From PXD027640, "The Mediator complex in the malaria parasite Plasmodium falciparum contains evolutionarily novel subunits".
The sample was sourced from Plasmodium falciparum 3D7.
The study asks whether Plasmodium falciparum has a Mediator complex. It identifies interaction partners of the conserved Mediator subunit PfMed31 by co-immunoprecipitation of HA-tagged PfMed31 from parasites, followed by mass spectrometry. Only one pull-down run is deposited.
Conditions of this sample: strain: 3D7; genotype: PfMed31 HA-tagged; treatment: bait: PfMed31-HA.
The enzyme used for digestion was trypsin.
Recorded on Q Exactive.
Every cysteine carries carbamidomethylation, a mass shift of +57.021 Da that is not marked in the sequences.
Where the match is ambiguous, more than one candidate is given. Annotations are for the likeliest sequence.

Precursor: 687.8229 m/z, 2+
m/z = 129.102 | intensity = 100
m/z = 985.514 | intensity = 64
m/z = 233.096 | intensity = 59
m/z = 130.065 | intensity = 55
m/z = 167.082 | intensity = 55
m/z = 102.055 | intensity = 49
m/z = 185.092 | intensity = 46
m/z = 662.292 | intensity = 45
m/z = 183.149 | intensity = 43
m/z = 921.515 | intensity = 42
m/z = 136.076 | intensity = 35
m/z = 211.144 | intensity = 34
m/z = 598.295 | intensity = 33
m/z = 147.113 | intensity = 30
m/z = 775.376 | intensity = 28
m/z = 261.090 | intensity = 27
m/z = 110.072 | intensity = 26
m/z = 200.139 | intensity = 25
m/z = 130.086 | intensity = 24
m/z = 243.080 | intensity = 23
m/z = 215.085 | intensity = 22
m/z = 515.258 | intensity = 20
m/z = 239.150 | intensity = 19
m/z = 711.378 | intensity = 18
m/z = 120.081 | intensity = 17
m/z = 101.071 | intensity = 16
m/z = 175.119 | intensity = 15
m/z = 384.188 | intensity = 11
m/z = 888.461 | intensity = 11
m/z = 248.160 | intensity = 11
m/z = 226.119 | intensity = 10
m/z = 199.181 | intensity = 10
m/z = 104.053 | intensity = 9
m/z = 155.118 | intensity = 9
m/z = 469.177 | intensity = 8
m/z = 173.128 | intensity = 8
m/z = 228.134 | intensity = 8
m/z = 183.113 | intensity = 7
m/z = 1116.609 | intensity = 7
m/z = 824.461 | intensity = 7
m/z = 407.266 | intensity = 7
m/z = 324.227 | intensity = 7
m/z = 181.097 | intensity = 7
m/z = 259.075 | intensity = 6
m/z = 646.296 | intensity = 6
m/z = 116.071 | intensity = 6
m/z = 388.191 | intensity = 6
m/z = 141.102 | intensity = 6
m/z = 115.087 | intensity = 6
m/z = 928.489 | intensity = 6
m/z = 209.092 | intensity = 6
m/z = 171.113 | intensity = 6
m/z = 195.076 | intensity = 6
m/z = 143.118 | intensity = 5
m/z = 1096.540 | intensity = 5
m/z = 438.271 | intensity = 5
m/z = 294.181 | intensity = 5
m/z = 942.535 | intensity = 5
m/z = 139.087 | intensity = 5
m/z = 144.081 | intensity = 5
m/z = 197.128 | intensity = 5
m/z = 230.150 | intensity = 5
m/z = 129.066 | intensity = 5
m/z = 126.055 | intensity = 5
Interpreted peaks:
* 147.11 = y1
* 248.16 = y2
* 515.26 = y4
* 662.29 = y5
* 775.38 = y6
* 388.19 = y6 2+
* 888.46 = y7
* 985.51 = y8
* 261.09 = b2
* 129.10 = y1-H2O
* 130.09 = y1-NH3
* 230.15 = y2-H2O
* 384.19 = y3-NH3
* 598.30 = y5-CH4SO
* 711.38 = y6-CH4SO
* 824.46 = y7-CH4SO
* 921.52 = y8-CH4SO
* 1096.54 = y9-H2O
* 243.08 = b2-H2O
* 469.18 = b4-H2O
* 102.06 = a1
* 233.10 = a2
* 324.23 = PLI internal
* 104.05 = imm. M
* 110.07 = imm. H
Top candidate: EMEPLIM(+15.99)NH(+15.99)TK
Assignment confidence: 75%
Other contenders: another sequence or form - 25%
Neutral mass: 1373.631 Da